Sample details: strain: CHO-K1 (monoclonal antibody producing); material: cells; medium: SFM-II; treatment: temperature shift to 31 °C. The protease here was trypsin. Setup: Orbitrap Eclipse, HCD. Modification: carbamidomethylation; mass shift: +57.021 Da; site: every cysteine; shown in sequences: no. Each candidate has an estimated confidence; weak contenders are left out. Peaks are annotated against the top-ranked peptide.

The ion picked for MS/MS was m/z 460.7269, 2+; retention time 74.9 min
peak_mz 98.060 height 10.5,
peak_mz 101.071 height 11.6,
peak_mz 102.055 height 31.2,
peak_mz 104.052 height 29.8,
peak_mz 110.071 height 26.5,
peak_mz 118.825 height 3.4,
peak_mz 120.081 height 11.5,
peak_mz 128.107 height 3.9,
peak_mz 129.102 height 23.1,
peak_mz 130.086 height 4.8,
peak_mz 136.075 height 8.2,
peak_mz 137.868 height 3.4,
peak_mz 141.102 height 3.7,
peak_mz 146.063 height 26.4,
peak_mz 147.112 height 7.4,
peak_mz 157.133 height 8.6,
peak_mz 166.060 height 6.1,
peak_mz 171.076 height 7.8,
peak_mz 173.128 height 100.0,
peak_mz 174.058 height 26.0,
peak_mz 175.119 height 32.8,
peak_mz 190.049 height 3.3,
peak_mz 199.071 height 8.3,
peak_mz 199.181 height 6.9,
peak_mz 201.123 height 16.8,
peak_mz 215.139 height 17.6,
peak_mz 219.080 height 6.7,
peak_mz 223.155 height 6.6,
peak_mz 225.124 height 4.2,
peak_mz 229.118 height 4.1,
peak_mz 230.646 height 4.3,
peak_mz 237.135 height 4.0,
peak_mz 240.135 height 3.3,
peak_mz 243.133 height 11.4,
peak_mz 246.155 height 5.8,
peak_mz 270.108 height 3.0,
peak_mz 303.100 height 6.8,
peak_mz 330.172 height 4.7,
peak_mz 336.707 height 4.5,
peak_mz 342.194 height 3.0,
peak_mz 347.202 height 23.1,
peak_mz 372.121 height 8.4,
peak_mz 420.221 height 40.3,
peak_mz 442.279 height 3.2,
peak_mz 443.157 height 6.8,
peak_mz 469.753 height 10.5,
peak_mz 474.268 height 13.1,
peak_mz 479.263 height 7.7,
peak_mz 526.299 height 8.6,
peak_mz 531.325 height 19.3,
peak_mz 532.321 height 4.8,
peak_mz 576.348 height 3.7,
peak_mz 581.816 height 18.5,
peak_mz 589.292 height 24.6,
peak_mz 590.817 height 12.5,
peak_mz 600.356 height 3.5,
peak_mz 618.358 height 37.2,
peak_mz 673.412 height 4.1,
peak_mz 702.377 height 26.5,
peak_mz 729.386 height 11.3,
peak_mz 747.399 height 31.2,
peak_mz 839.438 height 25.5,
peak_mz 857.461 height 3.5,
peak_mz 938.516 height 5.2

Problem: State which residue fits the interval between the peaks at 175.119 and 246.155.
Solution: The observed gap, 71.036, agrees with the residue mass of alanine (A), 71.037.

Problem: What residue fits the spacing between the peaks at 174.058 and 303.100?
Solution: Peak-to-peak difference 129.042; matches glutamate (E), residue mass 129.043.

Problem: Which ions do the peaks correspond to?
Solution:
y1: 175.119
y2: 246.155
y3: 347.202
y4^2: 230.646
y6: 618.358
y7: 747.399
b1: 174.058
b2: 303.100
y3-17: 330.172
y4-18: 442.279
y7-18: 729.386
b4-18: 443.157
a1: 146.063
immonium E: 102.055
immonium M: 104.052

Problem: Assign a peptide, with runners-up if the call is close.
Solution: [Acetyl]-MEGTLTAR - secure
Likely also present: TVEIVHIDIADR (3+, m/z 460.92): b2 201.123, y4 474.268, y5 589.292, y6 702.377, y7 839.438